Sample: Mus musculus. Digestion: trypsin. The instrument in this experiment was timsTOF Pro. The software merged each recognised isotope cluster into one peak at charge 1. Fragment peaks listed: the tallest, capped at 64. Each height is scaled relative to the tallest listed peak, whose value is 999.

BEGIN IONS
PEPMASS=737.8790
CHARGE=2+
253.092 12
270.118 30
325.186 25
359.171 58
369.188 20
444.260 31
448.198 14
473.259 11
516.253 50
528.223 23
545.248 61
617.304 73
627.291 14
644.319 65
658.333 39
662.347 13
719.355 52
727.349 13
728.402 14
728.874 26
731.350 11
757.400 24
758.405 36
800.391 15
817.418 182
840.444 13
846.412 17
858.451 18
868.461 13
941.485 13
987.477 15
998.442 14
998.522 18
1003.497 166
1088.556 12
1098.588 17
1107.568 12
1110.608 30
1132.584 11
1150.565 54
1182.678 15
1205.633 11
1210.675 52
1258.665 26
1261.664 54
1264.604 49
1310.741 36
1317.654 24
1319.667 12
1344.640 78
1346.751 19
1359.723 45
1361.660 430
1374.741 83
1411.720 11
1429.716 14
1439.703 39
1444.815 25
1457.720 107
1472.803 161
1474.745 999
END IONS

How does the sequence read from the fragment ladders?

The precursor at m/z 737.8790, charge 2+, has a neutral mass of 1473.743 Da.

y series | from C-terminus | start H2O + H+ (19.018):
y2 270.118: +251.100 = a gap, perhaps H + N
y3 369.188: +99.070 = V
y4 516.253: +147.065 = F
y5 617.304: +101.051 = T
y7 817.418: +200.114 = a gap, perhaps L/I + S, or T + V
y8 1003.497: +186.079 = W
y9 1150.565: +147.068 = F
y10 1264.604: +114.039 = N
y11 1361.660: +97.056 = P
Between the last y ion and the whole peptide (MH+): 113.09 = L/I

b ions, from the N-terminus, starting at a proton (1.007):
b 325.186: +324.179 = residues left unassigned
b 658.333: +333.147 = a gap, perhaps F + W
b 757.400: +99.067 = V
b 858.451: +101.051 = T
b 1205.633: +347.182 = residues left unassigned
b 1319.667: +114.034 = N
Final b -> MH+ less water: 137.07 = H

The peptide in the match is IPNFWVTTFVNH, at 1473.740 Da by calculation. The ladders do not distinguish L from I.

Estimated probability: 99%
Interpreted peaks:
1474.745,precursor
1361.660,y11
817.418,y7
1003.497,y8
1344.640,y11-NH3
617.304,y5
644.319,PNFWV internal
545.248,PNFW internal
359.171,PNF internal
1150.565,y9
516.253,y4
1264.604,y10
658.333,b5
270.118,y2
728.874,precursor-H2O^2
325.186,b3
757.400,b6
369.188,y3
858.451,b7
800.391,y7-NH3
448.198,NFW internal
941.485,b8-H2O
840.444,b7-H2O
1319.667,b11
253.092,y2-NH3
1088.556,b9-H2O
1205.633,b10